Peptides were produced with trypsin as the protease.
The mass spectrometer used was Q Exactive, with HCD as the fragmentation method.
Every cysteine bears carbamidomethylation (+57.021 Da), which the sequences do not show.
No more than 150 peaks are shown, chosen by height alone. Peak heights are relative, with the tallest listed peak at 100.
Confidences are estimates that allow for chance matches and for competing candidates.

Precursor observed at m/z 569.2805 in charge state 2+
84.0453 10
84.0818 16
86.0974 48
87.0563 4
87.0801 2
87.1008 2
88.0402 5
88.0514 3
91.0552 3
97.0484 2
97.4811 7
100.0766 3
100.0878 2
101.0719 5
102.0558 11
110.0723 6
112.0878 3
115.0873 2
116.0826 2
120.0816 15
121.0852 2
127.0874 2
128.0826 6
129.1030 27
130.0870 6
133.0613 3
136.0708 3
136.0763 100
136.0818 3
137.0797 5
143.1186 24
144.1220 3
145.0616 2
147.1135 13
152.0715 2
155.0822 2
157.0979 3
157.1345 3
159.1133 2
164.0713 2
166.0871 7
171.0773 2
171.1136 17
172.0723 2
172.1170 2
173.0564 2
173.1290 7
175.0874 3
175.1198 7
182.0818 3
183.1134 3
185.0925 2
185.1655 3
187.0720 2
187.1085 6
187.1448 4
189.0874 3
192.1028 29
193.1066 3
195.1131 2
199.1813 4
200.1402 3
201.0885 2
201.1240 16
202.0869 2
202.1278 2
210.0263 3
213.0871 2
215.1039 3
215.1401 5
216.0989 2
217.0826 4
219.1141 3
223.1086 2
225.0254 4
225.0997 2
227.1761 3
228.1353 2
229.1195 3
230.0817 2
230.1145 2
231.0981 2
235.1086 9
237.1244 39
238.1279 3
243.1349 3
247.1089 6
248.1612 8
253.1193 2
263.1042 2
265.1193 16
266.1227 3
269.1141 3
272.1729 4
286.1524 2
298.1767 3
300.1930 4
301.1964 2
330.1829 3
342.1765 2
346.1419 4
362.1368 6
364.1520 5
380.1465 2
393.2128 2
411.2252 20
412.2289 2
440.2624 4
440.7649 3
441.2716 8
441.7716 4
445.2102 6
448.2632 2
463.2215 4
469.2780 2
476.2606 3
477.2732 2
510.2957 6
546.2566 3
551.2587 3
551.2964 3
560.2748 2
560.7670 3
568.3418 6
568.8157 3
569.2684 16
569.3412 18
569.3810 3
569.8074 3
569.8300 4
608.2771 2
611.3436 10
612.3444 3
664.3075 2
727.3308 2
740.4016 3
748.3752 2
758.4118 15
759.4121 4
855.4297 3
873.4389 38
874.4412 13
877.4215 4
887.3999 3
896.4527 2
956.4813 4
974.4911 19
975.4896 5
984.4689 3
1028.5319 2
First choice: YTDFTVYTK
Conf.: 0.99
Chemical formula: C54H76N10O17; Precursor mass error: +6.5 ppm; Observed mass: 1136.546 Da; Order not shown by the fragments: none
Marked peaks: 136.0763 is imm(Y); 237.1244 is a2; 873.4389 is y7; 129.1030 is y1-H2O; 411.2252 is y3; 974.4911 is y8; 201.1240 is int(TV); 265.1193 is b2; 84.0818 is imm(K-NH3); 120.0816 is imm(F); 758.4118 is y6; 147.1135 is y1; 874.4412 is y7 isotope; 611.3436 is y5; 235.1086 is int(DF-CO); 248.1612 is y2; 173.1290 is int(TV-CO); 247.1089 is b2-H2O; 510.2957 is y4; 362.1368 is b3-H2O; 130.0870 is y1-NH3; 975.4896 is y8 isotope; 137.0797 is imm(Y) isotope; 364.1520 is int(TDF); 88.0402 is imm(D); 217.0826 is int(TD); 759.4121 is y6 isotope; 346.1419 is int(TDF-H2O); 956.4813 is y8-H2O; 463.2215 is int(DFTV); 740.4016 is y6-H2O; 560.7670 is prec-NH3++; 189.0874 is int(TD-CO); 238.1279 is a2 isotope; 183.1134 is int(TV-H2O); 612.3444 is y5 isotope; 266.1227 is b2 isotope; 855.4297 is y7-H2O; 560.2748 is prec-H2O++; 412.2289 is y3 isotope; 202.1278 is int(TV) isotope; 380.1465 is b3; 727.3308 is b6; 263.1042 is int(DF); 121.0852 is imm(F) isotope; 393.2128 is y3-H2O